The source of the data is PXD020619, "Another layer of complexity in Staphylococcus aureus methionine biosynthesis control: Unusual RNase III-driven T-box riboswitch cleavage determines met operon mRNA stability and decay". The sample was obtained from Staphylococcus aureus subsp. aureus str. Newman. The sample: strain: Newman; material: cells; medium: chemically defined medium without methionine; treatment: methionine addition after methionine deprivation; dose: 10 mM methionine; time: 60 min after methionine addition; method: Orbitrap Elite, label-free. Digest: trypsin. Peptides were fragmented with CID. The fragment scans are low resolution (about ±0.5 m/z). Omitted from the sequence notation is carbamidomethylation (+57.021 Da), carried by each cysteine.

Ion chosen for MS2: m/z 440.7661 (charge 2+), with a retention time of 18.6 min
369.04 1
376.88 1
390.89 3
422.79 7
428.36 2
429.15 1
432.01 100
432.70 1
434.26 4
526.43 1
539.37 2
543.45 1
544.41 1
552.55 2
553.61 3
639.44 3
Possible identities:
* QILLEHK (prob. 98%)
Mods: none
Elemental formula: C40H69N11O11
Theoretical neutral mass: 879.5178 Da
Mass error: -0.2 ppm
Share of listed intensity explained: 78%
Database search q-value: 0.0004
Protein: ATP-dependent zinc metalloprotease FtsH (ftsH, A0A0H3KEJ6)
Position in protein: 573-579
Neutral mass: 879.518 Da
Assignments:
precursor-H2O++ 432.01
y(5) 639.44